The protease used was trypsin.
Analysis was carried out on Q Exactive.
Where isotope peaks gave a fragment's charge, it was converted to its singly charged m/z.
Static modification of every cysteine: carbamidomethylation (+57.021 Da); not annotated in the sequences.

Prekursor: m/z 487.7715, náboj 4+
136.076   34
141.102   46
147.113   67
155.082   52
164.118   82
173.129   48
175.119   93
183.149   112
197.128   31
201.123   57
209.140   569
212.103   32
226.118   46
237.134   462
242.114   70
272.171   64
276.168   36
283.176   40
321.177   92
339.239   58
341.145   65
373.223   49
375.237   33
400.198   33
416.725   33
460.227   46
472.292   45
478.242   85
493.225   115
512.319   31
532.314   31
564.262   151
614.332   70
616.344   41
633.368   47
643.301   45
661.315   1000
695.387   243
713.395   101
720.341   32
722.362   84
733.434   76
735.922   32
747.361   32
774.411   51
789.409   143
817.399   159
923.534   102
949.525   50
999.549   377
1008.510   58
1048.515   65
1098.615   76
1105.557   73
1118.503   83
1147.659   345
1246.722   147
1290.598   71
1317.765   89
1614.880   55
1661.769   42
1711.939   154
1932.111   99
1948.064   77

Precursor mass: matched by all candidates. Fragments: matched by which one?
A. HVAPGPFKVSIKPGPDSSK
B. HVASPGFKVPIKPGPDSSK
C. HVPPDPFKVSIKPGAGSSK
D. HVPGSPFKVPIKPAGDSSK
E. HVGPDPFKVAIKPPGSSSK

D, i.e. HVPGSPFKVPIKPAGDSSK.

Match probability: 99%
Assignments: {"661.315": "y7", "209.140": "a2", "237.134": "b2", "999.549": "y10", "1711.939": "y17", "564.262": "y6", "789.409": "y8", "493.225": "y5", "321.177": "y3", "478.242": "b5", "722.362": "b7", "1948.064": "parent", "1098.615": "y11", "614.332": "internal-PGSPFK", "242.114": "internal-PGS", "147.113": "y1", "341.145": "internal-PAGD", "339.239": "internal-PIK", "1614.880": "y16", "155.082": "internal-PG", "949.525": "b9", "373.223": "internal-PFK", "226.118": "internal-PAG", "460.227": "b5-H2O", "472.292": "internal-PFKV", "643.301": "y7-H2O", "276.168": "internal-FK", "416.725": "b8-H2O++", "375.237": "internal-FKV", "735.922": "y14++", "197.128": "internal-VP"}